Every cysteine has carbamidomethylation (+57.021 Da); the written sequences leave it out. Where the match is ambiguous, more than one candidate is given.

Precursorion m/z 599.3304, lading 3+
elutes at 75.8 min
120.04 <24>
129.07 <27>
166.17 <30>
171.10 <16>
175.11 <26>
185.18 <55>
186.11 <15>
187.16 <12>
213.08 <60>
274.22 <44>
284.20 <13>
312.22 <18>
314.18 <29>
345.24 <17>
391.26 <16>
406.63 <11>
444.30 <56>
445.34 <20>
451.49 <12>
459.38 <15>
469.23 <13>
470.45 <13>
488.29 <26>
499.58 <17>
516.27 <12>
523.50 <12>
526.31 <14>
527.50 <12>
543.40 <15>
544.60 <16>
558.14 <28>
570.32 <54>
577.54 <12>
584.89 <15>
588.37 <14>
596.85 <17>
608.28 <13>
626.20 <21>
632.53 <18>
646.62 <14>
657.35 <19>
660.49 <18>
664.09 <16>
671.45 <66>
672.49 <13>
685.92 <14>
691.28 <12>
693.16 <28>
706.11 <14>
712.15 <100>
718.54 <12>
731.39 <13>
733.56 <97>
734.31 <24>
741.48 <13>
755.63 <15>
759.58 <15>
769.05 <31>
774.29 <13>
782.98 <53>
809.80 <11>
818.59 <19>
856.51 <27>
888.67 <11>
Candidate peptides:
1) VIVVDMPDAGQAGVVVAR | secure
Chemical formula: C78H134N22O24S | Monoisotopic mass: 1794.9662 Da
Fragment matches:
- y7, 671.45
- b2, 213.08
- y4, 444.30
- a2, 185.18
- y12 2+, 570.32
- y9, 856.51
- y1, 175.11
- y4 isotope, 445.34
- b6, 657.35
- b3, 312.22
- y3, 345.24
- y5, 543.40
- b5, 526.31
- y7 isotope, 672.49
- a3, 284.20

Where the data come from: Species listed for the study: Rhizobium sp. Leaf68 and Sphingomonas sp. Leaf257. Proteolysis: trypsin. Fragmentation by HCD; spectra measured on Orbitrap Fusion. Fragments were measured at unit resolution, so match them within 0.5 m/z.